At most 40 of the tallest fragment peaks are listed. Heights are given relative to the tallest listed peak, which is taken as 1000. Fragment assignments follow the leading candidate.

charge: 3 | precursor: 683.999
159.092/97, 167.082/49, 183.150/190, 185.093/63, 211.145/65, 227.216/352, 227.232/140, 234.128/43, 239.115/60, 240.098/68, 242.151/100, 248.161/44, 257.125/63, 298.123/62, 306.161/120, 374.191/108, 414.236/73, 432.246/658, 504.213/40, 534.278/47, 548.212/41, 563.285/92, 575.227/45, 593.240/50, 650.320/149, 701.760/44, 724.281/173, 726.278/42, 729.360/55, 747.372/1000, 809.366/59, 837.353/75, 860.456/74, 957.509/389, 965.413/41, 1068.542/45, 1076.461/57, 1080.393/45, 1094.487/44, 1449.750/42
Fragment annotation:
ion	m/z
y7	747.37
y4	432.25
y9	957.51
int PL-28	183.15
b6	724.28
y6	650.32
a2	306.16
y7^2+	374.19
int LQ	242.15
imm W	159.09
y5	563.29
b7	837.35
y8	860.46
y4-18	414.24
int PL	211.15
int QQ	257.13
int PS	185.09
a7	809.37
b9-17	1076.46
y7-18	729.36
b5	593.24
int PS-18	167.08
y10-18^2+	534.28
y10-17	1068.54
b5-18	575.23
y2	248.16
b8	965.41
Putative peptide: WFGSDMLQQPLPSMPSTK (0.99)
Formula: C92H140N22O27S2
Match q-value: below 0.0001
Protein match: Eukaryotic translation initiation factor 4E transporter isoform X1 (eif4enif1, A0AC58JRD3)
Location: 916-933
Taxon: Danio rerio
Neutral mass: 2048.975 Da
Order taken from the database: W1-D5, P15-S16, T17-K18

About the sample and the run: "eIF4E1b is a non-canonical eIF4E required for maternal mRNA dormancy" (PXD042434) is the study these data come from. The sample under study is from Danio rerio. Cleaved with trypsin. MS/MS fragmentation: HCD.